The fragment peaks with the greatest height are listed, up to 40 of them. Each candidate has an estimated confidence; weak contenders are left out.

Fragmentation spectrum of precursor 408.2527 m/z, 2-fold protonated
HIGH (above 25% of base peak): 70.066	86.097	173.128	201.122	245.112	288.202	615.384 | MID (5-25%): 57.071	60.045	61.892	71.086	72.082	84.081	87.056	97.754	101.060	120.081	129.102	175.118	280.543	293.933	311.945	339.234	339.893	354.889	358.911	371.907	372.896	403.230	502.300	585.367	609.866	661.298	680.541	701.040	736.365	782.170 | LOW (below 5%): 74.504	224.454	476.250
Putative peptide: SLIVDLR
Confidence in the match: confident, 99%
PTMs: none
Chemical formula: C36H66N10O11
Theoretical neutral mass: 814.4913 Da
Precursor mass error: -0.5 ppm
Intensity explained: 57%
Bond coverage: 5 of 6
From protein: C-terminal processing protease CtpA/Prc, contains a PDZ domain (SAMN05444388_10636, A0A1M5PTJ3)
Observed mass: 814.491 Da
Order not fixed by the main ion series: S1-L2
Labelled peaks: a2 (173.128); y2 (288.202); immonium L/I (86.097); y5 (615.384); b2 (201.122); immonium V (72.082); y4 (502.300); a1 (60.045); y1 (175.118); y3 (403.230)

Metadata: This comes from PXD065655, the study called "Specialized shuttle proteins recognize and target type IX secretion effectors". Sample organism: Flavobacterium johnsoniae. Digestion of the proteins employed trypsin. Run on Q Exactive Plus. Note that fragments of known charge are reported as if singly charged.